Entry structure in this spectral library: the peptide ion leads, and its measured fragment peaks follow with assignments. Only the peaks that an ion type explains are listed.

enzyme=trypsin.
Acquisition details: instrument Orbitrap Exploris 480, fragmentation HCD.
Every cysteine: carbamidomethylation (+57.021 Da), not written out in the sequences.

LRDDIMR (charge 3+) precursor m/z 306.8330
158.0929/13.5 <y1-NH3>
175.1188/51.4 <y1>
193.1142/4.2 <b3++>
231.0624/4.4 <internal DD>
250.6284/10.4 <b4++>
253.1660/14.7 <b2-NH3>
270.1917/5.0 <b2>
289.1340/11.2 <y2-NH3>
385.2224/12.2 <b3>
387.1624/14.7 <internal RDD>
394.1995/4.5 <y6-H2O++>
403.2025/31.5 <y6++>
419.2452/11.0 <y3>
472.2530/4.6 <a4>
482.2364/5.3 <b4-H2O>
500.2462/100.0 <b4>
Estimated probability: 95%

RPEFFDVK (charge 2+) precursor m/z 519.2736
120.0806/10.7 <F immonium>
129.1021/36.3 <y1-H2O>
130.0862/26.6 <y1-NH3>
147.1129/47.9 <y1>
228.1702/5.1 <y2-H2O>
246.1810/36.7 <y2>
254.1609/3.3 <b2>
263.1048/1.4 <internal FD>
383.2036/3.3 <b3>
410.1707/2.0 <internal FFD>
510.2668/2.2 <prec-H2O++>
530.2734/7.1 <b4>
636.2615/1.6 <internal PEFFD>
649.3452/2.5 <a5>
677.3397/5.1 <b5>
774.3584/3.3 <b6-H2O>
775.3419/9.3 <b6-NH3>
792.3671/100.0 <b6>
881.4470/1.9 <y7>
891.4341/8.1 <b7>
Estimated probability: 99%

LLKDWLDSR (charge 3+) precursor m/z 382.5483
129.1141/4.7 <R immonium>
158.0927/4.6 <y1-NH3>
159.0922/9.2 <W immonium>
175.1193/17.3 <y1>
199.1807/24.5 <a2>
227.1772/5.2 <b2>
237.1225/3.0 <y4-NH3++>
242.1868/8.9 <internal LK>
244.1299/6.3 <internal KD>
245.1247/3.6 <y2-NH3>
262.1508/100.0 <y2>
302.1138/6.3 <internal DW>
357.2138/6.7 <internal LKD>
359.1665/4.3 <y3-H2O>
360.1535/4.4 <y3-NH3>
377.1772/58.4 <y3>
451.7180/4.9 <y7-NH3++>
460.2384/20.4 <y7++>
470.2997/6.5 <b4>
490.2617/16.9 <y4>
628.3795/9.2 <a5>
656.3770/7.7 <b5>
676.3404/30.6 <y5>
791.3678/66.1 <y6>
919.4625/3.1 <y7>
Estimated probability: 99%

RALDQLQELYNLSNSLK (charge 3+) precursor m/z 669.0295
129.1022/36.0 <y1-H2O>
130.0862/8.4 <y1-NH3>
136.0758/77.2 <Y immonium>
147.1129/18.9 <y1>
200.1389/6.5 <internal NL-CO>
201.1226/7.8 <internal LS>
228.1325/6.1 <internal NL>
229.1178/6.6 <internal LD>
240.0982/4.7 <internal QE-H2O>
242.1503/8.3 <internal QL>
258.1090/19.2 <internal QE>
260.1970/9.0 <y2>
278.1133/11.4 <internal YN>
292.6606/8.7 <b5++>
341.2280/7.3 <b3>
347.2290/10.5 <y3>
349.2031/13.1 <b6++>
391.1969/5.7 <internal LYN>
413.2325/9.4 <b7++>
456.2566/37.0 <b4>
461.2739/10.5 <y4>
477.7533/19.3 <b8++>
548.3029/34.9 <y5>
567.2864/5.5 <b5-NH3>
584.3148/100.0 <b5>
661.3903/24.3 <y6>
680.3770/4.8 <b6-NH3>
697.3997/59.2 <b6>
758.4022/8.6 <y7-NH3>
775.4313/48.6 <y7>
797.4652/5.2 <a7>
825.4579/31.6 <b7>
921.4646/7.1 <y8-NH3>
926.5057/15.8 <a8>
937.4684/7.5 <b8-NH3>
938.4936/65.8 <y8>
954.4996/70.6 <b8>
1039.5939/6.1 <a9>
1051.5759/23.7 <y9>
1067.5858/23.9 <b9>
1180.6161/19.1 <y10>
1230.6504/4.6 <b10>
Estimated probability: 99%